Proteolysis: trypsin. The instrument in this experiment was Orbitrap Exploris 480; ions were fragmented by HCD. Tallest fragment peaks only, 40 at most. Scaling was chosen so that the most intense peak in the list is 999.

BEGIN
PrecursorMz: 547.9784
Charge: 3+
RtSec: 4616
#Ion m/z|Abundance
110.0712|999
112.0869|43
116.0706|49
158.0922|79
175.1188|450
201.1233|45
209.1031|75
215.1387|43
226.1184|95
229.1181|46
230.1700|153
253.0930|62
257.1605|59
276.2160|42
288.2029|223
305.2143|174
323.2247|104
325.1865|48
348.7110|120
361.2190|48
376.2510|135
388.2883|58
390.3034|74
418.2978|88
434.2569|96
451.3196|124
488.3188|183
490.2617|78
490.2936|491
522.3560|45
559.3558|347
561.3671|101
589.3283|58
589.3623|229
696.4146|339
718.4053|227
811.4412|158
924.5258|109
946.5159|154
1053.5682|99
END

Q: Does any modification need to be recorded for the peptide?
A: Yes, the peptide has a TMTpro tag on the N-terminus.

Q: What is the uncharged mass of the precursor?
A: It is 1640.913 Da, since (m/z − 1.00728) × 3 gives that value.

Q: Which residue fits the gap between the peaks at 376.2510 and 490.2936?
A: The spacing of 114.0426 matches asparagine (N), whose residue mass is 114.0429.

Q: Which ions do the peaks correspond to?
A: 175.1188 (y1), 488.3188 (y4), 559.3558 (y5), 696.4146 (y6), 348.7110 (y6^2), 811.4412 (y7), 924.5258 (y8), 1053.5682 (y9), 376.2510 (b1), 490.2936 (b2), 589.3623 (b3), 718.4053 (b4), 946.5159 (b6), 158.0922 (y1-NH3), 257.1605 (y2-NH3), 561.3671 (a3), 201.1233 (int(VE-CO)), 209.1031 (int(HA)), 215.1387 (int(TL)), 229.1181 (int(VE)), 253.0930 (int(DH)), 110.0712 (H immonium), 112.0869 (R-NH3 immonium), 305.2143 (tag ion)

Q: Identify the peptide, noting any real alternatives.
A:
* [TMTpro]-ANVELDHATLVR (99%)

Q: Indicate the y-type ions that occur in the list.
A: y1, y4, y5, y6, y7, y8 and y9.